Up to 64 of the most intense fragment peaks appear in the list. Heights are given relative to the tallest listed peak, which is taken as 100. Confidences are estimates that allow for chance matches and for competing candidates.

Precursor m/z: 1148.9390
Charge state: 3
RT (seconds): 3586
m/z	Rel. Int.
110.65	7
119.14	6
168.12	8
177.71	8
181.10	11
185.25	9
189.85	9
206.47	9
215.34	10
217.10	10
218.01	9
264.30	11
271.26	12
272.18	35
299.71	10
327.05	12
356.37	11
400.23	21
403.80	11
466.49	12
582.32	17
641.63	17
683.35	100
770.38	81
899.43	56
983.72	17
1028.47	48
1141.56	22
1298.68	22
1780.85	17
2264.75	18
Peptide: AEGGQSSIALLAEAPTLPLIEELLEESPGEQPR (0.90)
Formula: C150H246N38O54; Calculated monoisotopic mass: 3443.7672 Da; Precursor error: +8.1 ppm; Bond coverage: 8 of 32; From protein: Bone morphogenetic protein 15 (BMP15, O95972); Species: Homo sapiens; Observed mass: 3443.795 Da; Order not shown by the fragments: A1-A14, P15-L23, P28-E30, P32-R33
Matched peaks: 272.18 y2, 400.23 y3, 683.35 y6, 770.38 y7, 899.43 y8, 1028.47 y9, 1141.56 y10, 1298.68 b14, 582.32 int PLIEE

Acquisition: The material is from Homo sapiens. Fragmentation by HCD.